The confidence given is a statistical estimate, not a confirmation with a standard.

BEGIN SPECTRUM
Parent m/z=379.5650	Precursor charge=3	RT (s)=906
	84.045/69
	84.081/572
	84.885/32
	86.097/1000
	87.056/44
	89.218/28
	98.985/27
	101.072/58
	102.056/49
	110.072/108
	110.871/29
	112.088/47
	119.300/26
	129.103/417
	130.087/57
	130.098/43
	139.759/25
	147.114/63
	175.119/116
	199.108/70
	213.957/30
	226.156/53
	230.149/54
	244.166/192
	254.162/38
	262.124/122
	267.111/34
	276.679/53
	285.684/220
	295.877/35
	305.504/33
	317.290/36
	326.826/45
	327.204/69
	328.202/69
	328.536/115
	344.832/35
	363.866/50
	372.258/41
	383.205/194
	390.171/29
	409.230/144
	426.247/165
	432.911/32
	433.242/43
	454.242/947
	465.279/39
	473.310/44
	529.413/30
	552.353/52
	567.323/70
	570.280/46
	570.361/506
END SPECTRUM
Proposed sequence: RPEALPTKPK, confident, 99%
Modified residues: none
Chemical formula: C51H89N15O14
Calculated mass: 1135.6713 Da
Precursor error: +1.6 ppm
Matched intensity: 77%
Protein: Methylcytosine dioxygenase TET3 (TET3, O43151)
Location: 480-489
Precursor neutral mass: 1135.673 Da
Fragment matches: 147.11 -> y1, 244.17 -> y2, 372.26 -> y3, 473.31 -> y4, 570.36 -> y5, 285.68 -> y5^2, 254.16 -> b2, 383.21 -> b3, 454.24 -> b4, 567.32 -> b5, 129.10 -> y1-H2O, 130.09 -> y1-NH3, 226.16 -> y2-H2O, 552.35 -> y5-H2O, 276.68 -> y5-H2O^2, 426.25 -> a4, 199.11 -> int. PT, 230.15 -> int. TK, 327.20 -> int. PTK, 84.05 -> imm E-H2O, 84.08 -> imm K-NH3, 86.10 -> imm L/I, 102.06 -> imm E, 112.09 -> imm R-NH3

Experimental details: The sample under study is from Homo sapiens. Sample details: treatment: SP1 motif DNA; method: label-free; reduction/alkylation: TCEP and MMTS. The proteins underwent trypsin digestion. Peptide fragmentation: HCD.